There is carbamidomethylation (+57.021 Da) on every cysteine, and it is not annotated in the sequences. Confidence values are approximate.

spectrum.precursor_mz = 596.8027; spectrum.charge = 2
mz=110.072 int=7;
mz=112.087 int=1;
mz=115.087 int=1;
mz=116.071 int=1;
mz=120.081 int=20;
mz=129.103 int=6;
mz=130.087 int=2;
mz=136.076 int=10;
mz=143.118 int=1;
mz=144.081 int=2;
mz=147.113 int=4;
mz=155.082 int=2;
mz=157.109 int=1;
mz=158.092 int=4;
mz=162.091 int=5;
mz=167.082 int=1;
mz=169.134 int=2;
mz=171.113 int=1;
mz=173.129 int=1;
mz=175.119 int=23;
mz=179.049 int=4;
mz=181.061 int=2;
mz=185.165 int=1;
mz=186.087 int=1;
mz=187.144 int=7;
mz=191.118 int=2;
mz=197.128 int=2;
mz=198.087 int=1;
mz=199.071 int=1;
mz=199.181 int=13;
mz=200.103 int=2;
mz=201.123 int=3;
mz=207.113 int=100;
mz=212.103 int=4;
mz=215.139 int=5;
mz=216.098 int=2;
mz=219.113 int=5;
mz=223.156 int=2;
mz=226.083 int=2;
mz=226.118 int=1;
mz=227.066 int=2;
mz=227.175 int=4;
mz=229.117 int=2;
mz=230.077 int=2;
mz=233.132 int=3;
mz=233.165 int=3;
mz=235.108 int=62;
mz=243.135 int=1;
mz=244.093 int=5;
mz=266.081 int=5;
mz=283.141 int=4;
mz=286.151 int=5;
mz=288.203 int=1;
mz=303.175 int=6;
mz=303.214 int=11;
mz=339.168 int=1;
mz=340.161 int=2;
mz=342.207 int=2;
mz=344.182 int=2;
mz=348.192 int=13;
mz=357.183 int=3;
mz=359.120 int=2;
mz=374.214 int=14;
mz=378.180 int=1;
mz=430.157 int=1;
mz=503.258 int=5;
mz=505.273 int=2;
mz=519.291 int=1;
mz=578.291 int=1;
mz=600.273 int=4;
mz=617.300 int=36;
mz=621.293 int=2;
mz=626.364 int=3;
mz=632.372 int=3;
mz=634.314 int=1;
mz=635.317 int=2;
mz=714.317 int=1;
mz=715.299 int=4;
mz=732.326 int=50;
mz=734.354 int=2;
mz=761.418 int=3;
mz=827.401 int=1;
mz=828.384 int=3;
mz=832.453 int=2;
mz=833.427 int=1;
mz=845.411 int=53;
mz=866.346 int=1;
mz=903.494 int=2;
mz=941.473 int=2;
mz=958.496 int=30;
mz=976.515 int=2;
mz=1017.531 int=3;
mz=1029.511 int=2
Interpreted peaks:
y1 +R	175.119
y2 +Q	303.175
y3 +A	374.214
y4 +E	503.258
y5 +N	617.300
y6 +D	732.326
y7 +L	845.411
y8 +L	958.496
b2 +SF	235.108
b3 +L	348.192
y1-H2O	157.109
y1-NH3	158.092
y2-NH3	286.151
y5-NH3	600.273
y6-H2O	714.317
y6-NH3	715.299
y7-H2O	827.401
y7-NH3	828.384
y8-NH3	941.473
a2	207.113
int(LL-CO)	199.181
int(AQ)	200.103
int(LD-CO)	201.123
int(NE-CO)	216.098
int(NE-H2O)	226.083
int(LL)	227.175
int(LD)	229.117
int(DN)	230.077
int(NE)	244.093
int(DNE)	359.120
int(DNEA)	430.157
imm R-NH3	112.087
imm F	120.081
Top hit: SFLLDNEAQR (99%)
Modifications: none
Monoisotopic mass: 1191.5884 Da
Error: +2.0 ppm
Intensity explained: 75%
Bonds covered: 8 of 9
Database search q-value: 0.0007
Observed mass: 1191.591 Da

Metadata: The study's record names Spodoptera frugiperda and Trichoplusia ni. Conditions of this sample: strain: Sf21; material: cells; extract: tryptic peptides, high pH reversed-phase prefractionated; method: MaxQuant Andromeda peak list, HCD FTMS. Peptides were produced with trypsin as the protease. The software merged each recognised isotope cluster into one peak at charge 1.